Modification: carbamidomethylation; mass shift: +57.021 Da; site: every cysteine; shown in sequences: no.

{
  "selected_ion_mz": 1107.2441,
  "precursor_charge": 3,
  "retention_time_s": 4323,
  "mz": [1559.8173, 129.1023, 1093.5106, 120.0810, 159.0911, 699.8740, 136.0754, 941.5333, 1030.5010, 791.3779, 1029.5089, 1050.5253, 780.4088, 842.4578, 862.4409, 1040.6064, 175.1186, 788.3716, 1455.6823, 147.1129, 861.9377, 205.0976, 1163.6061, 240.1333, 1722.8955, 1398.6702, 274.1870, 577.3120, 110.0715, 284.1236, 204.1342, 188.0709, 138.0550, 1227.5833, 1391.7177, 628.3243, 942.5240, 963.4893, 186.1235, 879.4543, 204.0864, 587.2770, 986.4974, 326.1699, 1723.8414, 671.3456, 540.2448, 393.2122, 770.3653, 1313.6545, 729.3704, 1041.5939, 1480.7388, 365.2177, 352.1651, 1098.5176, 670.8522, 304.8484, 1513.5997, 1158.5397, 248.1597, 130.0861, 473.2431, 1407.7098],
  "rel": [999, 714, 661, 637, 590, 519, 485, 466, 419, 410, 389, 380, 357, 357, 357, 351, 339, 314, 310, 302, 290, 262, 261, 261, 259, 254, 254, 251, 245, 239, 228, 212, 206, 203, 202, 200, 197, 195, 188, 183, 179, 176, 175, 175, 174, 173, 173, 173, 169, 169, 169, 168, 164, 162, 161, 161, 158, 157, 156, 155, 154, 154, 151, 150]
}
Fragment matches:
ion	m/z
y1 +K	147.1129
y2 +T	248.1597
y7	862.4409
y8 +T	963.4893
y9 +S	1050.5253
y10 +L	1163.6061
y12 +DL	1391.7177
y14 +PA	1559.8173
y14++	780.4088
y15 +Y	1722.8955
y15++	861.9377
b6	628.3243
b7 +T	729.3704
b8 +I	842.4578
b9 +V	941.5333
b10 +V	1040.6064
b13++ +N(+0.98)NA	670.8522
y1-H2O	129.1023
y1-NH3	130.0861
y8-H2O++	473.2431
b2-H2O	240.1333
b15-H2O	1480.7388
int PAD	284.1236
Imm-Y	136.0754
Peptide candidates: {"KEVGDVTIVVN(+0.98)NAGTVYPADLLSTKDEEITK": "50%", "KEVGDVTIVVNN(+0.98)AGTVYPADLLSTKDEEITK": "45%"}
Same sequence; the site is what is uncertain.
Source protein: 17-beta-hydroxysteroid dehydrogenase 13 (HSD17B13, Q7Z5P4)
Location: 109-139
Taxon: Homo sapiens
Measured neutral mass: 3318.710 Da

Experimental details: Sample origin: Homo sapiens. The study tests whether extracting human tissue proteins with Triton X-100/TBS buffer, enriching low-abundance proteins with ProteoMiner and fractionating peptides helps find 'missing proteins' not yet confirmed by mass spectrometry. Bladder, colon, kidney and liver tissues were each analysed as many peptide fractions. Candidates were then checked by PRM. Sample conditions: material: liver tissue; method: LC-MS/MS, Q Exactive HF. Digestion was done with trypsin. For these spectra the fragmentation method was HCD.